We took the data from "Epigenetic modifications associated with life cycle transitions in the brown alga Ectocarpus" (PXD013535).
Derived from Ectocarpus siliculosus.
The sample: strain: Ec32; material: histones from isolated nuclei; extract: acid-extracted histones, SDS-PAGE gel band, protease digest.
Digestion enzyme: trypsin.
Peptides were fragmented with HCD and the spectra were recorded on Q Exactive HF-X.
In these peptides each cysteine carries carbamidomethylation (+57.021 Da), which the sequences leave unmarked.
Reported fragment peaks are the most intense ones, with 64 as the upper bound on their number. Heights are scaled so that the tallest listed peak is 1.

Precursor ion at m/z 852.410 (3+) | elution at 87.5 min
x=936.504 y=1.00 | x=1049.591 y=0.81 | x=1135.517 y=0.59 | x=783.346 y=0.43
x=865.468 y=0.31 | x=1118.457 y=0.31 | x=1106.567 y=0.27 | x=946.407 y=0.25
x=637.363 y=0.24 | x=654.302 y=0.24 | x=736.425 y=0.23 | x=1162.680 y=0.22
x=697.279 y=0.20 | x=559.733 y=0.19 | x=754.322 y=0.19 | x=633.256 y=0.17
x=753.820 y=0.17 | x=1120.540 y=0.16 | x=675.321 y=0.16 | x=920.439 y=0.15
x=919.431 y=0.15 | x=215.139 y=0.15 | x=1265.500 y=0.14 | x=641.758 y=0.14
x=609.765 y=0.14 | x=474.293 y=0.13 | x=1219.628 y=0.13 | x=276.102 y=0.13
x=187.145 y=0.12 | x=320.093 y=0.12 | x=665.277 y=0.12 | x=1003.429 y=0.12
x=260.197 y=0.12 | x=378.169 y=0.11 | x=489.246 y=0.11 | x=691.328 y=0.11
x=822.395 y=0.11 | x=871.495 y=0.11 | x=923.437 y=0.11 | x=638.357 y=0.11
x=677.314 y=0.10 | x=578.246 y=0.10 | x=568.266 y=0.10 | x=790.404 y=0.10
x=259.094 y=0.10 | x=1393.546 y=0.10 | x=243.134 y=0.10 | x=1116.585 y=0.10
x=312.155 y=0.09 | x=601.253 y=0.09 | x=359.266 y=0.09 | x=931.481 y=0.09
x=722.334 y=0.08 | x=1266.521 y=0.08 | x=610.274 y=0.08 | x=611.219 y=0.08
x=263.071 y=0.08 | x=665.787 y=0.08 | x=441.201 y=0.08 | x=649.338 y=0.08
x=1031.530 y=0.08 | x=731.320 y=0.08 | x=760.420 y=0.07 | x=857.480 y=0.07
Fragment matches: 260.197 [y2]; 359.266 [y3]; 474.293 [y4]; 637.363 [y5]; 736.425 [y6]; 865.468 [y7]; 936.504 [y8]; 1049.591 [y9]; 1162.680 [y10]; 654.302 [b6]; 783.346 [b7]; 946.407 [b8]; 1003.429 [b9]; 1118.457 [b10]; 559.733 [b10^2]; 1265.500 [b11]; 633.256 [b11^2]; 1393.546 [b12]; 697.279 [b12^2]; 753.820 [b13^2]; 263.071 [DM(ox) internal]; 276.102 [M(ox)Q internal]; 320.093 [GDM(ox) internal]; 378.169 [VYD internal]; 754.322 [b13^2 iso1]
Suggested sequence: M(ox)VHNGVEYGDM(ox)QLIAEVYDVLK (near certain, 99%)
Modifications: oxidation on M1 and oxidation on M11
Elemental formula: C112H175N27O37S2
Cleavages seen: 15 of 21
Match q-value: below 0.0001
Protein match: 6-phosphogluconate dehydrogenase, decarboxylating (Esi_0159_0020, D7FLC9)
Order not fixed by the main ion series: M1-V6, L21-K22